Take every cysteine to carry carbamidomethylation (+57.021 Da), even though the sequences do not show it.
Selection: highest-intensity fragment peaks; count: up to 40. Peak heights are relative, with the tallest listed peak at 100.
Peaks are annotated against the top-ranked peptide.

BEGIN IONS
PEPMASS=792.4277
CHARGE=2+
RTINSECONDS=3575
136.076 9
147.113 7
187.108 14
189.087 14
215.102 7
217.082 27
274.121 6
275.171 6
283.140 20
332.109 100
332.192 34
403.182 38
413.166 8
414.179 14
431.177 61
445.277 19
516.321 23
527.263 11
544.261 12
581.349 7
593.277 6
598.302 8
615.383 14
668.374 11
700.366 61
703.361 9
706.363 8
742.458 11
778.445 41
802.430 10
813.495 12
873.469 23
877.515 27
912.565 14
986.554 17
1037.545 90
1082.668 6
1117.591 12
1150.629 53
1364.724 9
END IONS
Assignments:
- 147.113: y1
- 275.171: y2
- 598.302: b6
- 700.366: y13 2+
- 703.361: y6
- 802.430: y7
- 873.469: y8
- 986.554: y9
- 1117.591: y10
Interpretation: LAPGQMIAVDLAEQK, almost certain
Mass error: +1.2 ppm
Intensity explained: 17%
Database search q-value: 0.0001
Precursor neutral mass: 1582.841 Da
Order not fixed by the main ion series: L1-A2, P3-Q5, D10-E13
Further peaks fit a co-eluting peptide: SEDVICVYVAIGQK (2+, m/z 790.90): b2 217.082, b3 332.109, y3 332.192, b4 431.177, y4 445.277, b5 544.261, y6 615.383, y7 778.445, y8 877.515, y9 1037.545, y10 1150.629, y12 1364.724

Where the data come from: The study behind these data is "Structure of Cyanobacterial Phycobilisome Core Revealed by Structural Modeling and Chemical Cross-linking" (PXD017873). Source species: Synechocystis sp. PCC 6803 substr. GT-S. The sample: treatment: BS3 chemical cross-linking. Digestion was done with trypsin. MS instrument: Q Exactive HF.